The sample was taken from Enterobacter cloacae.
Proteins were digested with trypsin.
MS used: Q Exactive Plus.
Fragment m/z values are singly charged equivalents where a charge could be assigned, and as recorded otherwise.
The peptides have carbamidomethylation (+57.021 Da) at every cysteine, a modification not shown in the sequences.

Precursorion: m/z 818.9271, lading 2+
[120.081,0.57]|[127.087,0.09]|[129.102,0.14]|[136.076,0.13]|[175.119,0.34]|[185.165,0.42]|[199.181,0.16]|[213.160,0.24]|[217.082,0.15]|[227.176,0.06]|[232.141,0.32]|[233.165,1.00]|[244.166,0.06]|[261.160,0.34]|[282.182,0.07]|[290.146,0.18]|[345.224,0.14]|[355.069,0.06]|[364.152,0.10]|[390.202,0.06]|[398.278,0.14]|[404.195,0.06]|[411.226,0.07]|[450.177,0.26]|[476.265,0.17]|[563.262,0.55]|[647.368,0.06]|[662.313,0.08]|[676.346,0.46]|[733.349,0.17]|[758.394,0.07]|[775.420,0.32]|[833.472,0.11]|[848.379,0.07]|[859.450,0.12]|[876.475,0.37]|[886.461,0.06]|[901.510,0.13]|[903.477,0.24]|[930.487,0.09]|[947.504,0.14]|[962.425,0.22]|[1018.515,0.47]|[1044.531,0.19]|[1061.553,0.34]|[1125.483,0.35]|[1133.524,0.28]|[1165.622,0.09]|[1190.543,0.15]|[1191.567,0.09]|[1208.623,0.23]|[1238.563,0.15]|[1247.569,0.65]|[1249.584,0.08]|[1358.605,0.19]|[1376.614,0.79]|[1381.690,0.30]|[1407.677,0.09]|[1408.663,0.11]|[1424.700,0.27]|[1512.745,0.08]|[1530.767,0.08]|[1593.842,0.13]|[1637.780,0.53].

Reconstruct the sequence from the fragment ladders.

The precursor at m/z 818.9271 with charge 2+ has a neutral mass of 1635.840 Da.

y series, reading in from the C-terminus, initial value water plus a proton (19.018):
y1 175.119: +156.101 = R
y2 232.141: +57.022 = G
y3 345.224: +113.083 = L/I
y4 476.265: +131.041 = M
y5 647.368: +171.103 = K(+43.01)
y6 775.420: +128.052 = Q
y7 876.475: +101.055 = T
y8 947.504: +71.029 = A
y9 1061.553: +114.049 = N
y10 1208.623: +147.070 = F
y12 1424.700: +216.077 = tentatively D + T, or E + S, order unknown
Subtracting the last y ion from MH+: 212.15 = tentatively L/I + V, order unknown

Combined: [212.15 Da][216.077 Da]FNATQK(+43.01)MLGR. These steps give only the mass of each gap. Read L as L or I.

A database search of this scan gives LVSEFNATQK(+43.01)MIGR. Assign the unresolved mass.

212.15: LV, 212.152 by calculation
216.077: SE, 216.075 by calculation
Peptide mass: 1635.840 Da (calculated).

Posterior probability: 90%
Explained peaks: 175.12 (y1) | 232.14 (y2) | 345.22 (y3) | 476.27 (y4) | 647.37 (y5) | 775.42 (y6) | 876.48 (y7) | 947.50 (y8) | 1061.55 (y9) | 1208.62 (y10) | 1424.70 (y12) | 213.16 (b2) | 758.39 (y6-NH3) | 859.45 (y7-NH3) | 930.49 (y8-NH3) | 1044.53 (y9-NH3) | 1407.68 (y12-NH3) | 282.18 (b3-H2O) | 411.23 (b4-H2O) | 185.17 (a2) | 364.15 (int. SEF) | 120.08 (imm. F)